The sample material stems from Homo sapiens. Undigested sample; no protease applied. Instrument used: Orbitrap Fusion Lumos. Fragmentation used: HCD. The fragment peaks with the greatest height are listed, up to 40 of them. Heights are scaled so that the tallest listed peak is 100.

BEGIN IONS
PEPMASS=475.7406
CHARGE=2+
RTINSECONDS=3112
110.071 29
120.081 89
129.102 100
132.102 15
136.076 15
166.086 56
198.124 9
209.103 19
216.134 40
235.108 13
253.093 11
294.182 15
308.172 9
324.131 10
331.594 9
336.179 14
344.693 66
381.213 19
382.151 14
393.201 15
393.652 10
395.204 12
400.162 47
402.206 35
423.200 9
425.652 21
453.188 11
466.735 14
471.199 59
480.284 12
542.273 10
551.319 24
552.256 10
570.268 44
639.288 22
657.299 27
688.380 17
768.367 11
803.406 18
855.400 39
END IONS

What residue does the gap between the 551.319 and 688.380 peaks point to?
The peaks are 137.061 apart, matching histidine (H) with residue mass 137.059.

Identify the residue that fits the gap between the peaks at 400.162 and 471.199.
Observed 71.037, residue mass 71.037, matched to alanine (A).

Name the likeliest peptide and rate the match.
FDHAVSKF
Estimated confidence: 99%

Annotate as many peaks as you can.
120.081 is immonium F, 344.693 is y6++, 471.199 is b4, 166.086 is y1, 400.162 is b3, 570.268 is b5, 216.134 is int(SK), 402.206 is y7++, 110.071 is immonium H, 657.299 is b6, 551.319 is y5, 639.288 is b6-H2O, 209.103 is int(HA), 381.213 is y3, 803.406 is y7, 688.380 is y6, 294.182 is y2, 393.201 is b7++, 466.735 is prec-H2O++, 336.179 is y6-NH3++, 382.151 is b3-H2O, 235.108 is a2, 480.284 is y4, 395.204 is int(HAVS), 453.188 is b4-H2O, 768.367 is b7-NH3, 253.093 is int(DH), 542.273 is a5, 552.256 is b5-H2O, 324.131 is int(DHA), 308.172 is int(HAV), 423.200 is int(DHAV), 198.124 is int(SK-H2O)

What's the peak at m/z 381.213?
m/z: 381.213 | Ion: y3 | Description: the last 3 residues (SKF), charge 1+